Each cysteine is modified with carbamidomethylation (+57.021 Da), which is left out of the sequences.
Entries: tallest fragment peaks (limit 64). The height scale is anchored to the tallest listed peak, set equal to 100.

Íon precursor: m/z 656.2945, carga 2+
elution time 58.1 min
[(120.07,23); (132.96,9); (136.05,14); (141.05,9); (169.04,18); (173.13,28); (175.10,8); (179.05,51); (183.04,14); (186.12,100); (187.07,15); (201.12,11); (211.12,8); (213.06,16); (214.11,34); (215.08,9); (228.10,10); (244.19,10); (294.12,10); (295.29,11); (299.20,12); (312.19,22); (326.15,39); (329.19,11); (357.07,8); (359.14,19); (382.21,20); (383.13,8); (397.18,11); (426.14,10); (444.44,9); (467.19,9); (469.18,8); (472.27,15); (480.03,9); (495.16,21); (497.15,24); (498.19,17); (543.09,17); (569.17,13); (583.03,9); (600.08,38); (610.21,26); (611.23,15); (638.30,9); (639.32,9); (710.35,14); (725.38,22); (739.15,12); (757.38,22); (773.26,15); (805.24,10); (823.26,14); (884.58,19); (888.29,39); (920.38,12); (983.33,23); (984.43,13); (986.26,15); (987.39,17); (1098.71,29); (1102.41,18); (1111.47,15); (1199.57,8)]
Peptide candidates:
1. NVDPFHIYFC, probability 99%
Elemental formula: C62H82N14O16S | Theoretical neutral mass: 1310.5754 Da | Intensity explained: 31% | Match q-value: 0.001 | Measured neutral mass: 1310.574 Da | Peptide ends: one end was not made by the enzyme
Annotation: y1 (179.05) | y2 (326.15) | y7 (983.33) | b2 (214.11) | b3 (329.19) | b4 (426.14) | b6 (710.35) | b3-NH3 (312.19) | a2 (186.12) | imm. F (120.07) | imm. Y (136.05) | y7 M+1 (984.43)

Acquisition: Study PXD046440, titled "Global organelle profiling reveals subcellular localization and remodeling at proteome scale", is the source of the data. The study covers Homo sapiens and Human coronavirus OC43. Digestion was done with trypsin. The fragmentation method was HCD, and the measurements were made on Orbitrap Fusion Lumos. Fragment tolerance: 0.5 m/z.